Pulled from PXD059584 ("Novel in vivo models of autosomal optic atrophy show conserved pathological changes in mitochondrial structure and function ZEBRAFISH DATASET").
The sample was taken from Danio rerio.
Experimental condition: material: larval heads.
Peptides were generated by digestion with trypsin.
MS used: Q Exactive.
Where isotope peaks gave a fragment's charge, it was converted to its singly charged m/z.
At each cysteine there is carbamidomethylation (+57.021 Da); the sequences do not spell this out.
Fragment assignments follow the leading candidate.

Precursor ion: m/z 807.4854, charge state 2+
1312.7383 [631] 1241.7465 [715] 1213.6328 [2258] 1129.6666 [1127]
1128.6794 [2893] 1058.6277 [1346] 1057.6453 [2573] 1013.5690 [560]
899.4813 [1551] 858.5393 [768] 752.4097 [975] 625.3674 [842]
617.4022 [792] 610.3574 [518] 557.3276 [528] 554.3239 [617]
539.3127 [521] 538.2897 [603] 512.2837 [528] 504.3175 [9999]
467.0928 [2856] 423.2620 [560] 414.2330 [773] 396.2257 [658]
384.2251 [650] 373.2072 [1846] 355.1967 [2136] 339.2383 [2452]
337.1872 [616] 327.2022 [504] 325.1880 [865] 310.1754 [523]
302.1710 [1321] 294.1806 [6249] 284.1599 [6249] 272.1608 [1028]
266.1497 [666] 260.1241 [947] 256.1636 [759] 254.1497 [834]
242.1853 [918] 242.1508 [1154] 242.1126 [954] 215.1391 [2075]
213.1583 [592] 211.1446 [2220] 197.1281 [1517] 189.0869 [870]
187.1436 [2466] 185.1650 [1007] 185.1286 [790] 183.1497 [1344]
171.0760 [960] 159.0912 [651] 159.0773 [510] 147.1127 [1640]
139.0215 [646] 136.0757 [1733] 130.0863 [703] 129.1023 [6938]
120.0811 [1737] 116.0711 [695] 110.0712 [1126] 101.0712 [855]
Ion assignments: 294.1806: y(2) | 504.3175: y(4) | 617.4022: y(5) | 858.5393: y(7) | 1057.6453: y(9) | 1128.6794: y(10) | 215.1391: b(2) | 302.1710: b(3) | 373.2072: b(4) | 557.3276: b(6) | 197.1281: b(2)-H2O | 284.1599: b(3)-H2O | 355.1967: b(4)-H2O | 539.3127: b(6)-H2O | 610.3574: b(7)-H2O | 187.1436: a(2) | 159.0773: internal SA | 171.0760: internal TS-H2O | 183.1497: internal IP-CO | 185.1286: internal AL | 189.0869: internal TS | 211.1446: internal IP | 242.1126: internal TSA-H2O | 242.1508: internal QL | 242.1853: internal IK | 254.1497: internal SAL-H2O | 256.1636: internal ALA | 260.1241: internal TSA | 272.1608: internal SAL | 327.2022: internal ALAA | 339.2383: internal PIK | 384.2251: internal LAAQ | 101.0712: immonium Q | 120.0811: immonium F
What it could be:
  LTSALAAQLQIPIKF, 0.99
Modifications: none
Chemical formula: C76H128N18O20
Explained intensity: 64%
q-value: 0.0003